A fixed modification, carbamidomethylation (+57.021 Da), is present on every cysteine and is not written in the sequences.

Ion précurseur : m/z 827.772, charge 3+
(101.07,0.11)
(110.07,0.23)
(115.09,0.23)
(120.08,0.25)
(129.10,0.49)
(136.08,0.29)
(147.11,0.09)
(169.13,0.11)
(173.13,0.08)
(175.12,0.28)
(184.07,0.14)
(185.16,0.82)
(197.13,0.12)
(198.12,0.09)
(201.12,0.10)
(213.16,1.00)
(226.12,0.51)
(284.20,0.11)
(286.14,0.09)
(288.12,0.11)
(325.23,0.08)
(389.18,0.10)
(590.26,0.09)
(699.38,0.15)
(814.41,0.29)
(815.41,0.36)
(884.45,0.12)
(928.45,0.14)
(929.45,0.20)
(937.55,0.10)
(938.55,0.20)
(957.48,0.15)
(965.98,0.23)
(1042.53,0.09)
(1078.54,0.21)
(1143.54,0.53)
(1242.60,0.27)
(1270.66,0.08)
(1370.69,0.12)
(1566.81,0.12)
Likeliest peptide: VLIPQYGGSPVKVGEEEYTLFR
Estimated probability: 0.99
Mods: none; Calculated mass: 2480.2951 Da; Matched intensity: 66%; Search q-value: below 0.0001; Precursor neutral mass: 2480.294 Da
Explained peaks: imm. Q at 101.07, imm. F at 120.08, imm. Y at 136.08, PV-CO internal at 169.13, y1 at 175.12, a2 at 185.16, PV internal at 197.13, PQ-CO internal at 198.12, b2 at 213.16, PQ internal at 226.12, VGE internal at 286.14, PVK internal at 325.23, PQY internal at 389.18, PQYGGS internal at 590.26, y5 at 699.38, y16²⁺ at 884.45, y7 at 957.48, y17²⁺ at 965.98, y19²⁺ at 1078.54, y9 at 1143.54, y10 at 1242.60, y11 at 1370.69, y13 at 1566.81

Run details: Sample source (organism): Neurospora crassa. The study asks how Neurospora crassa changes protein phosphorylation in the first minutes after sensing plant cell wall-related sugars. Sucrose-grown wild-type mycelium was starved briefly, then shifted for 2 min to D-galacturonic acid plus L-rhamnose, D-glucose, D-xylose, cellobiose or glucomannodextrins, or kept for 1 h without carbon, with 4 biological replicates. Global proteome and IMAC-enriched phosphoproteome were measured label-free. Sample details: strain: FGSC 2489; genotype: wild type; medium: Vogel's salts, pre-grown on 2% sucrose; treatment: cellobiose; dose: 0.5%; time: 2 minute. Protease for the digest: trypsin. Acquisition was done on Q Exactive.